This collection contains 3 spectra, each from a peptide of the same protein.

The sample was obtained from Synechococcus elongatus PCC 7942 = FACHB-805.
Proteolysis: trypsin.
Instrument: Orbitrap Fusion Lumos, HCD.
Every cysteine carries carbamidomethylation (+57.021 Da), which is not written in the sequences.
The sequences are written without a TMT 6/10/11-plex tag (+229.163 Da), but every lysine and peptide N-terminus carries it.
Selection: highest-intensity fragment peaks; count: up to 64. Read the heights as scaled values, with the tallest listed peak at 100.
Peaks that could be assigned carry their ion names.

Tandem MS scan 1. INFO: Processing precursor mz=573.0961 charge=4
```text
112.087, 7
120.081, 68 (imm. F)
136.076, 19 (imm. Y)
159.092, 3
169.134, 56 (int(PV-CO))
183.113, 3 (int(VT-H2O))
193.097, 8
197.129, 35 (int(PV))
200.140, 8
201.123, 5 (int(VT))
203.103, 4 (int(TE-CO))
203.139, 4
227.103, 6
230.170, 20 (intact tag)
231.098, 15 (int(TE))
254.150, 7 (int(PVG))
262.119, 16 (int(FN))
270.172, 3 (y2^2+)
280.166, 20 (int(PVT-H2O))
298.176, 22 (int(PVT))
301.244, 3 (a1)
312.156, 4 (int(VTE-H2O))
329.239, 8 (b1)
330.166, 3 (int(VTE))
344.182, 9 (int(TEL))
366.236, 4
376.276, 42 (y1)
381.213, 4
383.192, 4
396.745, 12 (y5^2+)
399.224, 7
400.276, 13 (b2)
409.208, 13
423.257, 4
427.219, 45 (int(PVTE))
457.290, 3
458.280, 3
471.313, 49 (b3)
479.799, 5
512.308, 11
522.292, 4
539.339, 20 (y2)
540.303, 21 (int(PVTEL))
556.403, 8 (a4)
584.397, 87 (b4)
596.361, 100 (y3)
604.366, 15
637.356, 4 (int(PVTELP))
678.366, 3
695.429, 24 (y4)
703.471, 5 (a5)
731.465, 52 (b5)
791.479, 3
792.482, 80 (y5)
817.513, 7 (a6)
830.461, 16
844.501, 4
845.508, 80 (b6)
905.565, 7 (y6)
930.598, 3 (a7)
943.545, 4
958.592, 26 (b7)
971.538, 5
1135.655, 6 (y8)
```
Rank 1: VAALFNIPVTELPVGYK
Confidence: very strong

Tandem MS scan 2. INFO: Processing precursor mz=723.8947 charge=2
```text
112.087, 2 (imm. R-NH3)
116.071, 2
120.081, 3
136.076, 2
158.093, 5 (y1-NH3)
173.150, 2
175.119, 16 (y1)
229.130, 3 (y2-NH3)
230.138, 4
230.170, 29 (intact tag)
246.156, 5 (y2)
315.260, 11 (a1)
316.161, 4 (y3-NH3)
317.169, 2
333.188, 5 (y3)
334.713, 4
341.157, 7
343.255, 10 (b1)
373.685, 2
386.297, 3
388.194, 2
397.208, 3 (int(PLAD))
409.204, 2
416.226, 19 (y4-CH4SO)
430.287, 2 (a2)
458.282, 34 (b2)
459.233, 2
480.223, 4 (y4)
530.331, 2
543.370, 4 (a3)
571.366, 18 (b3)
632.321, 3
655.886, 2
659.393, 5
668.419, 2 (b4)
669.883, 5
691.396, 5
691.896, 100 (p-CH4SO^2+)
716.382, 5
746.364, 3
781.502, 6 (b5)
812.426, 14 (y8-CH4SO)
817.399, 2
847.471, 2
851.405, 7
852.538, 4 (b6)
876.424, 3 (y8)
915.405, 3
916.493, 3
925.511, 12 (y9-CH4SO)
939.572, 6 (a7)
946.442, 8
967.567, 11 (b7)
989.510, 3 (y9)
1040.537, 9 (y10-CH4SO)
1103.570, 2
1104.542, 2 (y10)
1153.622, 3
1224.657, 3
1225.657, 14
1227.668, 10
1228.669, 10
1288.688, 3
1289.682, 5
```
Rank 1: IDLPLADM(ox)SAR
Confidence: very strong
Likely co-fragmented peptide: SNSNNAEIVVPYDM(ox)FAR (3+, m/z 724.69): 632.321 (b4) | 746.364 (b5) | 817.399 (b6) | 915.405 (y7) | 946.442 (b7)

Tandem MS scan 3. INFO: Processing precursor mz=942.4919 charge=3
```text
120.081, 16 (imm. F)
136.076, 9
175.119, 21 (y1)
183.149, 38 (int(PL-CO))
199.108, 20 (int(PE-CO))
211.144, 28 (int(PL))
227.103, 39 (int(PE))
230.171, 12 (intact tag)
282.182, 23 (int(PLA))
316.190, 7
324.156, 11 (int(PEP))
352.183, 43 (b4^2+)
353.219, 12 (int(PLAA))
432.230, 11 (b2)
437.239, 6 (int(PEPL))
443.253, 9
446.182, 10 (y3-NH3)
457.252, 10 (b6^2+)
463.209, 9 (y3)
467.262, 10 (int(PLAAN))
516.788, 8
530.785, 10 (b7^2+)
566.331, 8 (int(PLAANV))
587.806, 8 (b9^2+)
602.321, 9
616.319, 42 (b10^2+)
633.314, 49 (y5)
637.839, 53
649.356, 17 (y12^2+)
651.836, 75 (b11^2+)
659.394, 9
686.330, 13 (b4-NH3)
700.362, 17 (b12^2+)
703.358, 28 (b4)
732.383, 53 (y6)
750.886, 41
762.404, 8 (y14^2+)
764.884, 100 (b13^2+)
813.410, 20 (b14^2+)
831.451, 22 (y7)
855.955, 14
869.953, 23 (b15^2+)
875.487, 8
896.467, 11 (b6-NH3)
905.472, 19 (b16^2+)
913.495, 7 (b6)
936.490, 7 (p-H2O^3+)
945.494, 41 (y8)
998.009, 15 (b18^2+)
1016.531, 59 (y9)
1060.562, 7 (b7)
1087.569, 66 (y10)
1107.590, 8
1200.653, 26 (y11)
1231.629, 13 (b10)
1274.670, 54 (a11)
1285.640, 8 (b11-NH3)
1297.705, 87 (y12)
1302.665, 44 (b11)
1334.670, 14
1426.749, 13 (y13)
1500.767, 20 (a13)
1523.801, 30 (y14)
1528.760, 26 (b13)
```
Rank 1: SDRDPLFGGGAPEPLAANVVGLCQR
Confidence: very strong

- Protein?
  Phosphoglucomutase (Synpcc7942_1268, Q31NS1).

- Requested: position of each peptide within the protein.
  SDRDPLFGGGAPEPLAANVVGLCQR (220-244), VAALFNIPVTELPVGYK (312-328), IDLPLADMSAR (398-408).

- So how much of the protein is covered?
  Of 484 residues, they cover 53 (11%).